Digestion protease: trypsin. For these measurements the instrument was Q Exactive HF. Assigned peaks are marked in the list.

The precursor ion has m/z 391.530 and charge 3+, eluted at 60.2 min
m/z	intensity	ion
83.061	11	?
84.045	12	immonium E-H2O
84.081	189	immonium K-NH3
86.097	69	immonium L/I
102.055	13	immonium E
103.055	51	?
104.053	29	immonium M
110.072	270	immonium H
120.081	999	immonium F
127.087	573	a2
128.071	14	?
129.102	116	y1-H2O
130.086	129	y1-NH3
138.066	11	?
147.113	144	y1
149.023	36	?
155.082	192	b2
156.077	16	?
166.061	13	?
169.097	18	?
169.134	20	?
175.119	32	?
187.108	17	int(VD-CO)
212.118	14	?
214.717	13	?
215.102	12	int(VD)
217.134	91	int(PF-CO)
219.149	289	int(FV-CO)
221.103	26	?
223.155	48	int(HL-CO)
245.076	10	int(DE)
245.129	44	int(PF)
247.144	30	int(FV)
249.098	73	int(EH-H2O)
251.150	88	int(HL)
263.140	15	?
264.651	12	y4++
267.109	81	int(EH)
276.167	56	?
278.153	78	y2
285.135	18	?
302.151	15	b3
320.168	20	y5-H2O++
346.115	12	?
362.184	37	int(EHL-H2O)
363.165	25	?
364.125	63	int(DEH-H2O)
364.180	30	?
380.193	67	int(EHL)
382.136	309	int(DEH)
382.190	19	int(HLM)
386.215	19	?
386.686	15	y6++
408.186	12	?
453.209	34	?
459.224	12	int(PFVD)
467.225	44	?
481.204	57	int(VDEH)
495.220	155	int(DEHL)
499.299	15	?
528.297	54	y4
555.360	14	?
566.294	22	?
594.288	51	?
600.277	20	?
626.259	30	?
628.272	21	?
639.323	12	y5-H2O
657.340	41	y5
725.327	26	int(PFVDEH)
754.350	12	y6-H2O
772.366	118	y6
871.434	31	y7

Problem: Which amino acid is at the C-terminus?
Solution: Lysine (K).

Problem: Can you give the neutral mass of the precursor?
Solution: 1171.568 Da. Working: subtract the proton mass 1.00728 from the m/z, then multiply by 3.

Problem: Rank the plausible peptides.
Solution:
#1 GPFVDEHLMK (confidence 0.99)

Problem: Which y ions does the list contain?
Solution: y1, y2, y4, y5, y6 and y7.

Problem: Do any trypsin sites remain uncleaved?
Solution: No.

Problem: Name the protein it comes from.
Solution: Small ribosomal subunit protein uS19 (rpsS, P66493), residues 8 to 17.

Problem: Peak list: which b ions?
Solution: b2 and b3.